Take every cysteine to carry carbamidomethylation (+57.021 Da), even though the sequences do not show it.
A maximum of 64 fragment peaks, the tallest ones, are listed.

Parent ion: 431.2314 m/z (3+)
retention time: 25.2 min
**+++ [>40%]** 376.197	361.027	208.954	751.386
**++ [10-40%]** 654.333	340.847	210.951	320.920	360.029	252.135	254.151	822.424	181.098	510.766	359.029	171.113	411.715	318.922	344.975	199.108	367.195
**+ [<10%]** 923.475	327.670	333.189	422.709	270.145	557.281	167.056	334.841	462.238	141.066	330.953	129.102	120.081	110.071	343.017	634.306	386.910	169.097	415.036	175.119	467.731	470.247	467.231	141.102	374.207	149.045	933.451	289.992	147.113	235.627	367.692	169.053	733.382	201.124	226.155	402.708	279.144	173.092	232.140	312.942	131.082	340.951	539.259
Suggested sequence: GTIPTAPPSHTGR
Assignment confidence: 99%
Other contenders: -
Theoretical neutral mass: 1290.6680 Da | Precursor mass error: +3.3 ppm | Matched intensity: 55% | Protein match: G-protein coupled receptor family C group 5 member B (GPRC5B, Q9NZH0) | Location: 388-400 | Precursor neutral mass: 1290.672 Da | Stretches of unproven order: G1-I3
Annotation: immonium H at 110.071 | a2 at 131.082 | b2-18 at 141.066 | internal AP-28 at 141.102 | internal AP at 169.097 | internal PT-28 at 171.113 | internal TA at 173.092 | y1 at 175.119 | internal PT-18 at 181.098 | internal PT at 199.108 | y2 at 232.140 | y4^2 at 235.627 | internal PTA-18 at 252.135 | b3-18 at 254.151 | internal PTA at 270.145 | y5^2 at 279.144 | y6^2 at 327.670 | y3 at 333.189 | y10^3 at 340.847 | y7-18^2 at 367.195 | y7^2 at 376.197 | y8-18^2 at 402.708 | y8^2 at 411.715 | y9^2 at 462.238 | y4 at 470.247 | y10^2 at 510.766 | y5 at 557.281 | y6 at 654.333 | y7-18 at 733.382 | y7 at 751.386 | y9 at 923.475

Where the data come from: The sample material stems from Homo sapiens. Fragmentation was done with HCD.